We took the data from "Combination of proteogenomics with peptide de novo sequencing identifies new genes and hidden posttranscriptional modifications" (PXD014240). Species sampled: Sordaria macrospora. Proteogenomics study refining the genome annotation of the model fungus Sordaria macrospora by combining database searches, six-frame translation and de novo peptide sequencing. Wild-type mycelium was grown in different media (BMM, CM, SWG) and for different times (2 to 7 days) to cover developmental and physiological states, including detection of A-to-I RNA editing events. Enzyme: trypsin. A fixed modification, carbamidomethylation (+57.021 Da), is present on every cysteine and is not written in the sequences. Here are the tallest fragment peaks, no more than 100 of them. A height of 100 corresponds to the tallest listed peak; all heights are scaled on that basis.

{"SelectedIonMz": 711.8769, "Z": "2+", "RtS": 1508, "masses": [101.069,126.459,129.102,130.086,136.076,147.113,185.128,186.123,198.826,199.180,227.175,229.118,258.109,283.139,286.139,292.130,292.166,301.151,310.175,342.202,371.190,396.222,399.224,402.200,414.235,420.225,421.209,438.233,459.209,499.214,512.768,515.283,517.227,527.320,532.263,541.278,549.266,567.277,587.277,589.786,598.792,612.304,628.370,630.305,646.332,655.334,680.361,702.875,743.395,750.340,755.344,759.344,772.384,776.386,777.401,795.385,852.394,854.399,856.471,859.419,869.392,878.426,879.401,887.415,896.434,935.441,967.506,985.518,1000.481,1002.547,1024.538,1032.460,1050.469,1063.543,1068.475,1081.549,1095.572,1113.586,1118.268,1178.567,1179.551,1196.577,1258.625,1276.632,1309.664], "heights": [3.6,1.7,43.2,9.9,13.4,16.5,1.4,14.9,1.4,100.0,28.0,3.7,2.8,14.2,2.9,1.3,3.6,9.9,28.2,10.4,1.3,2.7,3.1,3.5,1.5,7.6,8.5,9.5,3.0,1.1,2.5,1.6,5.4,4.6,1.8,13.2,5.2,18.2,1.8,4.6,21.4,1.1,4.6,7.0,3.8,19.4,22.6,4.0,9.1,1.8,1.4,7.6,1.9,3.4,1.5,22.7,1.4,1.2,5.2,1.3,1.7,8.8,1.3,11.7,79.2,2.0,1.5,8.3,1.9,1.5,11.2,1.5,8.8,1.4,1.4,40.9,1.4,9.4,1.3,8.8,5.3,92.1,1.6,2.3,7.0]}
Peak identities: [(147.113, "y1 +K"), (310.175, "y2 +Y"), (438.233, "y3 +Q"), (567.277, "y4 +E"), (680.361, "y5 +I"), (795.385, "y6 +D"), (896.434, "y7 +T"), (1024.538, "y8 +K"), (512.768, "y8^2"), (1081.549, "y9 +G"), (541.278, "y9^2"), (1196.577, "y10 +D"), (598.792, "y10^2"), (1309.664, "y11 +I"), (655.334, "y11^2"), (227.175, "b2 +II"), (342.202, "b3 +D"), (399.224, "b4 +G"), (527.320, "b5 +K"), (628.370, "b6 +T"), (743.395, "b7 +D"), (856.471, "b8 +I"), (985.518, "b9 +E"), (1113.586, "b10 +Q"), (1276.632, "b11 +Y"), (129.102, "y1-18"), (130.086, "y1-17"), (292.166, "y2-18"), (421.209, "y3-17"), (549.266, "y4-18"), (878.426, "y7-18"), (879.401, "y7-17"), (1063.543, "y9-18"), (1178.567, "y10-18"), (1179.551, "y10-17"), (589.786, "y10-18^2"), (646.332, "y11-18^2"), (420.225, "b8-17^2"), (967.506, "b9-18"), (1095.572, "b10-18"), (1258.625, "b11-18"), (630.305, "b11-17^2"), (199.180, "a2"), (702.875, "precursor-18^2"), (186.123, "internal GK"), (229.118, "internal ID"), (258.109, "internal EQ"), (286.139, "internal IDG"), (292.130, "internal QY"), (301.151, "internal DGK"), (371.190, "internal IEQ"), (402.200, "internal DGKT"), (414.235, "internal IDGK"), (459.209, "internal TDIE"), (101.069, "imm(Q)"), (136.076, "imm(Y)")]
Rank 1: IIDGKTDIEQYK [0.99]
Modified residues: none
Calculated monoisotopic mass: 1421.7402 Da
Explained intensity: 90%
Cleavages seen: 11 of 11
Residues the ladder does not order: none